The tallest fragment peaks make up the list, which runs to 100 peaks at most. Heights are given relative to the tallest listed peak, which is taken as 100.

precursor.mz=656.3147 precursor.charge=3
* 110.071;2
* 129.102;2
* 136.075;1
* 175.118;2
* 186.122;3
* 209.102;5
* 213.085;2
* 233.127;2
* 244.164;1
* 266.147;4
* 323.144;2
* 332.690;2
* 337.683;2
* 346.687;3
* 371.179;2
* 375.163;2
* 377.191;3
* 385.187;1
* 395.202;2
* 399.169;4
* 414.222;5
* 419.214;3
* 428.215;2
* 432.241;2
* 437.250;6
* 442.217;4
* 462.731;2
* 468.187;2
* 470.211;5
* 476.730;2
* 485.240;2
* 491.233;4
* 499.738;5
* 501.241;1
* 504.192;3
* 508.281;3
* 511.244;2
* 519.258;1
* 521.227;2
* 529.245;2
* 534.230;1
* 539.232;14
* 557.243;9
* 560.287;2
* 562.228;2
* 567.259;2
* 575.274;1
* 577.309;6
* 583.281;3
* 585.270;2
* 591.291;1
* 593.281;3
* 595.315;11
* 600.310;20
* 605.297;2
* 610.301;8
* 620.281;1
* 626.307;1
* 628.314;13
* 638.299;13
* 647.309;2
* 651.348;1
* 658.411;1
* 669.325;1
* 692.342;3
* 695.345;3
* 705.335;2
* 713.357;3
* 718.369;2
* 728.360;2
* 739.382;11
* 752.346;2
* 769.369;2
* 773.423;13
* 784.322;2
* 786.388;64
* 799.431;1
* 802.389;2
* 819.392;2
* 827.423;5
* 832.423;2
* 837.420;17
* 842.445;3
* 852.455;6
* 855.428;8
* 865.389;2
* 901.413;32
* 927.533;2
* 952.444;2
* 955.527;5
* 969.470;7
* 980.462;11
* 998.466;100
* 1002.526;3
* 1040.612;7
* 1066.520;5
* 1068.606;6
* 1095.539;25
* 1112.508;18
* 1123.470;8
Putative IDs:
  HKELSPYNPDWYYVR | 99%
Molecular formula: C93H127N23O25
Calculated monoisotopic mass: 1965.9373 Da
Explained intensity: 57%
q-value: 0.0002
Observed mass: 1965.922 Da
Peak labels: 998.466 -> y7 | 786.388 -> y5 | 901.413 -> y6 | 600.310 -> y4 | 1112.508 -> y8 | 837.420 -> b7-H2O | 980.462 -> y7-H2O | 595.315 -> b5 | 855.428 -> b7 | 969.470 -> b8 | 437.250 -> y3 | 577.309 -> b5-H2O | 499.738 -> y7++ | 1066.520 -> b9 | 419.214 -> b7-H2O++ | 346.687 -> b6++ | 583.281 -> y4-NH3 | 508.281 -> b4 | 377.191 -> b3-H2O | 485.240 -> b8++ | 375.163 -> internal PYN | 428.215 -> b7++ | 175.118 -> y1 | 952.444 -> b8-NH3 | 337.683 -> b6-H2O++ | 110.071 -> Imm-H | 213.085 -> internal PD | 769.369 -> y5-NH3 | 395.202 -> b3 | 562.228 -> internal PDWY | 476.730 -> b8-NH3++ | 136.075 -> Imm-Y | 385.187 -> y5-NH3++

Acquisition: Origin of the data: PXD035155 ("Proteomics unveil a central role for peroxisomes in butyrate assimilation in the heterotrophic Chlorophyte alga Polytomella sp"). This one is from Polytomella sp. SAG 198.80. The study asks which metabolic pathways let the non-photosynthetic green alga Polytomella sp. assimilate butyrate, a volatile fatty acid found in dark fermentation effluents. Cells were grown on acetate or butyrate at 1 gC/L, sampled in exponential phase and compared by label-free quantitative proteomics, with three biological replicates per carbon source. Digested with trypsin. Tandem mass spectra were obtained on Q Exactive HF.